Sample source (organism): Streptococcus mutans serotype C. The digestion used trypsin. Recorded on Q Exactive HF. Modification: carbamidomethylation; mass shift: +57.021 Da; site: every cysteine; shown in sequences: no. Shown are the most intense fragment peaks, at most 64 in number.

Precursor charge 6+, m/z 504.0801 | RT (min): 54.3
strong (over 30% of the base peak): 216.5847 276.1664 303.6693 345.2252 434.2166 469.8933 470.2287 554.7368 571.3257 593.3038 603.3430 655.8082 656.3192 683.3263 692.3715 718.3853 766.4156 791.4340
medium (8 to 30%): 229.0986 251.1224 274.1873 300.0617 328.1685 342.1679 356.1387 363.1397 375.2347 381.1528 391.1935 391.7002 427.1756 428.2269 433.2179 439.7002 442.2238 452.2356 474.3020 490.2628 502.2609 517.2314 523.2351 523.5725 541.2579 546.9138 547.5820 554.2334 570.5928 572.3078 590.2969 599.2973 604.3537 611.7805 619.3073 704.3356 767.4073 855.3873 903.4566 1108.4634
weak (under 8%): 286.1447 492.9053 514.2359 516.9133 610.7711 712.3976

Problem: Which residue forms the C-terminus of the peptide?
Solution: R (arginine).

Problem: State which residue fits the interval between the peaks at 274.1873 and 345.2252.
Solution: That is a gap of 71.0379, so it matches alanine (A) (residue mass 71.0371).

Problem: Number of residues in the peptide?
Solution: Peptide length = 25 residues.

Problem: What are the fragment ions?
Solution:
274.1873: y(2)
342.1679: b(5)(2+)
345.2252: y(3)
363.1397: int(ENH-18)
381.1528: int(ENH)
391.7002: b(6)(2+)
428.2269: y(7)(2+)
433.2179: b(7)-18(2+)
442.2238: b(7)(2+)
469.8933: b(11)(3+)
470.2287: b(11)(3+) M+1
523.2351: b(12)(3+)
523.5725: b(12)(3+) M+1
541.2579: y(9)-17(2+)
546.9138: b(13)(3+)
570.5928: b(14)(3+)
571.3257: y(5)
590.2969: y(10)-18(2+)
599.2973: y(10)(2+)
683.3263: b(5)
704.3356: b(11)(2+)
718.3853: y(6)
855.3873: b(14)(2+)

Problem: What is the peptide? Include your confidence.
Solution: ERPYHVTICNHCAAIVENHFPEAVR
Chance of being right: 99%

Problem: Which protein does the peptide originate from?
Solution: Isoleucine--tRNA ligase (ileS, Q8DVD3), residues 900 to 924.

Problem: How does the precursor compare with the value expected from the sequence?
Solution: The deviation from the calculated m/z of 504.0796 is +0.9 ppm.